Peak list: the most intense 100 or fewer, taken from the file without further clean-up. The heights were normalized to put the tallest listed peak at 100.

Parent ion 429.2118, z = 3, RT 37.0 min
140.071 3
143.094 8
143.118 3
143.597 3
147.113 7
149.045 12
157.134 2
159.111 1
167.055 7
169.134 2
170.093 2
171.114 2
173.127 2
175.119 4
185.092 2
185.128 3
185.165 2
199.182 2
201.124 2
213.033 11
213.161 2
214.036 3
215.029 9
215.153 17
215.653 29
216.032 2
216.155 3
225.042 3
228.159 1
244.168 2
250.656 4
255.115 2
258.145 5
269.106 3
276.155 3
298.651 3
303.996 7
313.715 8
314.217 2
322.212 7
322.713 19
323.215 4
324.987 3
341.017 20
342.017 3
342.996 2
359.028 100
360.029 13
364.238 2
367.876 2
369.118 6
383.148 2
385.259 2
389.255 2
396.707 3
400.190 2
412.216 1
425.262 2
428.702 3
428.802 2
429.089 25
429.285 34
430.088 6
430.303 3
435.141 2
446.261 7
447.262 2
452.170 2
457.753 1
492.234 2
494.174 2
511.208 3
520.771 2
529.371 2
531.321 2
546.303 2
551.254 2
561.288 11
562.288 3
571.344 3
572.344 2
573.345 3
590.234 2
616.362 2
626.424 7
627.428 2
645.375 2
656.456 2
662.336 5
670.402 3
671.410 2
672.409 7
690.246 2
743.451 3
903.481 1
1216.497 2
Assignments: 147.11 is y1+, 258.15 is y2-H2O+, 276.16 is y2+, 383.15 is b3+, 446.26 is y4+, 447.26 is y4+ isotope, 511.21 is b4+, 520.77 is y9++, 561.29 is y5+, 562.29 is y5+ isotope, 662.34 is y6+, 903.48 is y8+
Proposed sequence: NMHQLTDGLEK
How sure: 90%
Modified residues: none
Monoisotopic mass: 1284.6132 Da
Mass error: +0.3 ppm
Intensity explained: 10%
Backbone bonds with an ion: 8 of 10
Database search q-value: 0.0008
From protein: Transporter (slc6a1b, Q5U3E5)
Protein's organism: Danio rerio

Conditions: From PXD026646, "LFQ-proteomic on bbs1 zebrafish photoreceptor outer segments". Sample: Danio rerio. Conditions of this sample: material: photoreceptor outer segments (retina); genotype: bbs1 knockout; time: adult, 5 months; extract: sucrose gradient enriched outer segments. Enzyme used for proteolysis: trypsin. Instrument and fragmentation method: Q Exactive HF, HCD.